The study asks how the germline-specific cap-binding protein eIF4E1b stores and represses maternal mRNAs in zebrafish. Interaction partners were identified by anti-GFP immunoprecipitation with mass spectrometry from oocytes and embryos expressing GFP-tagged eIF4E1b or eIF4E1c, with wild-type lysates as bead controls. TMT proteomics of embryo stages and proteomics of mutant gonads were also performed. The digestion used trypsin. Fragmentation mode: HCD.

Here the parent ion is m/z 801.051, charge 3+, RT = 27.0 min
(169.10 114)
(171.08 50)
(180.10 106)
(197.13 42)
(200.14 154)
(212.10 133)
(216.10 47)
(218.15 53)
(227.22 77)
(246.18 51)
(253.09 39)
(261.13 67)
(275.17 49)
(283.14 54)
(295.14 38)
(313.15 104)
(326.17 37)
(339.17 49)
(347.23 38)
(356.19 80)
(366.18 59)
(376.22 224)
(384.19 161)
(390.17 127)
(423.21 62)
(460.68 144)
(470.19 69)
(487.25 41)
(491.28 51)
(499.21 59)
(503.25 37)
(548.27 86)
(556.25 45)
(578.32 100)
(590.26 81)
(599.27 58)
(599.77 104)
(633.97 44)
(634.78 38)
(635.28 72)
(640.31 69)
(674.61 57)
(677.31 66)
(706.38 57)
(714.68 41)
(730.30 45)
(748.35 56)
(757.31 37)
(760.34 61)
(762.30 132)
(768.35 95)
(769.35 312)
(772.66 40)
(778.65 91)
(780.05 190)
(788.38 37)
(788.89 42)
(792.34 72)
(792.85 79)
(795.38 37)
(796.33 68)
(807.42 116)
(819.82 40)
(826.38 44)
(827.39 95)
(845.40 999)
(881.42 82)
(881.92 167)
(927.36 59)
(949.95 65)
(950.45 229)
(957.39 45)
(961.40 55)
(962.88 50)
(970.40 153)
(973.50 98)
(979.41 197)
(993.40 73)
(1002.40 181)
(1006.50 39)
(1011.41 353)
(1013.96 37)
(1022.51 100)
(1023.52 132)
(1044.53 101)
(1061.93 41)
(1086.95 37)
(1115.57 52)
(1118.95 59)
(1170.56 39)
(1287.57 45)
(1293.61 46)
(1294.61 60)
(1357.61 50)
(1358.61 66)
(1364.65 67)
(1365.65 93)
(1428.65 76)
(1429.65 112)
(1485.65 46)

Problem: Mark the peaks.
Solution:
218.15,y2
275.17,y3
376.22,y4
548.27,y6
677.31,y7
748.35,y8
845.40,y9
423.21,y9++
973.50,y10
487.25,y10++
1044.53,y11
1115.57,y12
788.38,y18++
881.42,y20++
949.95,y21++
1006.50,y22++
261.13,b2
390.17,b3
503.25,b4
640.31,b5
826.38,b7
1357.61,b14
1428.65,b15
827.39,b17++
200.14,y2-H2O
180.10,y4-NH3++
197.13,b2-CH4SO
326.17,b3-CH4SO
599.27,b12-H2O++
634.78,b13-H2O++
1293.61,b14-CH4SO
1364.65,b15-CH4SO
795.38,prec-NH3+++
470.19,int PAEGD
788.89,y18++ isotope
881.92,y20++ isotope
1294.61,b14-CH4SO isotope
1358.61,b14 isotope
1365.65,b15-CH4SO isotope
1429.65,b15 isotope

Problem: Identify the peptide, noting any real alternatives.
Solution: LM[Oxidation]ELHGEGGSTSAAAKPAEGDTGAK
Confidence: 99%

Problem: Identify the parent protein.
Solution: Small ribosomal subunit protein eS1 (rps3a, Q6PBY1), residues 228 to 252.

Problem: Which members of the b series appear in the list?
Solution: b2, b3, b4, b5, b7, b14, b15 and b17.

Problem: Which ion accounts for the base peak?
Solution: The peak at m/z 845.40 is y9: the last 9 residues (PAEGDTGAK), charge 1+.